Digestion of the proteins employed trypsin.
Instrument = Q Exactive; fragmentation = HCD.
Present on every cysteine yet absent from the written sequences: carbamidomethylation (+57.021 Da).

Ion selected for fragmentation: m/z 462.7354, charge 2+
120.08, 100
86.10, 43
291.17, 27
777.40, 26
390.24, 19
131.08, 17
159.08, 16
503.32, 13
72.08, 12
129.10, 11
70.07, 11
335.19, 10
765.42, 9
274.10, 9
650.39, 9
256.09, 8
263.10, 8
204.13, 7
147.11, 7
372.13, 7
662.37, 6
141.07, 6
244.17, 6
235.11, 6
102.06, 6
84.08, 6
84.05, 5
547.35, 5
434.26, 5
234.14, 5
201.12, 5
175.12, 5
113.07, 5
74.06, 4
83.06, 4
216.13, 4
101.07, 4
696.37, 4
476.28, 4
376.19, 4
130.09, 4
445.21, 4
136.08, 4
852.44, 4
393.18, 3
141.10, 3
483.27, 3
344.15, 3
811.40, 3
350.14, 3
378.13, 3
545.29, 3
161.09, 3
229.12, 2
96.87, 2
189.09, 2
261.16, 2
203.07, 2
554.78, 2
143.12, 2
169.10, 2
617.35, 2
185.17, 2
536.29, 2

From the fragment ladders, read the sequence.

In neutral form, the 2+ precursor at m/z 462.7354 has a mass of 923.456 Da.

y series from the C-terminal end, starting value H2O + H+ (19.018):
y1 147.11: +128.09 = K
y2 234.14: +87.03 = S
y3 335.19: +101.05 = T
y4 434.26: +99.07 = V
y5 547.35: +113.09 = L/I
y6 662.37: +115.02 = D
y7 777.40: +115.03 = a gap consistent with D
Remaining mass between the last y ion and MH+: 147.06 = F

b fragments, read from the N-terminus, starting with one proton (1.007):
b2 263.10: +262.09 = a gap, perhaps D + F, or M + M
b3 378.13: +115.03 = D

From these steps alone: F[115.03 Da]DLVTSK. L is written for L/I.

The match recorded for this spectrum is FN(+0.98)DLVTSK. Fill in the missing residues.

115.03 Da is N(+0.98), whose residues add up to 115.027.
The whole peptide comes to 923.460 Da, against 923.456 measured.

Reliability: very strong, 99%
Annotated peaks: y1 (147.11) | y2 (234.14) | y3 (335.19) | y4 (434.26) | y5 (547.35) | y6 (662.37) | y7 (777.40) | b2 (263.10) | b3 (378.13) | y1-H2O (129.10) | y1-NH3 (130.09) | y2-H2O (216.13) | a2 (235.11) | a3 (350.14) | internal-TS-CO (161.09) | internal-TS (189.09) | internal-VT (201.12) | internal-DL (229.12) | internal-N(+0.98)DL (344.15) | V immonium (72.08) | T immonium (74.06) | K-NH3 immonium (84.08) | L/I immonium (86.10) | F immonium (120.08)